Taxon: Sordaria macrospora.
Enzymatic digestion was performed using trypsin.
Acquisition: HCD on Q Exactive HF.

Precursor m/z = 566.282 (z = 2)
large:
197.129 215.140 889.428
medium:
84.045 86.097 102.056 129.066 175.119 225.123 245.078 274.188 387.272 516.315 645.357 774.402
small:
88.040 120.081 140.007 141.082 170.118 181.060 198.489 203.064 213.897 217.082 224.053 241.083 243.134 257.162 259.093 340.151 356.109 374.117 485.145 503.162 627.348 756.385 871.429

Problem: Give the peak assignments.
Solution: y1+ (175.119) | y2+ (274.188) | y3+ (387.272) | y4+ (516.315) | y5+ (645.357) | y6+ (774.402) | y7+ (889.428) | b2+ (243.134) | y2-NH3+ (257.162) | y5-H2O+ (627.348) | y6-H2O+ (756.385) | b2-H2O+ (225.123) | b3-H2O+ (340.151) | a1+ (102.056) | a2+ (215.140) | internal-DE-CO (217.082) | internal-EE-H2O (241.083) | internal-DE (245.078) | internal-EE (259.093) | internal-DEE-H2O (356.109) | internal-DEE (374.117) | internal-DEEE (503.162) | imm. E-H2O (84.045) | imm. L/I (86.097) | imm. D (88.040)

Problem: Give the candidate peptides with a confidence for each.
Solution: EIDEEEIVR [confident]

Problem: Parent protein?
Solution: ADF-H domain-containing protein (SMACR_08512, A0A8S8ZV28), residues 122 to 130.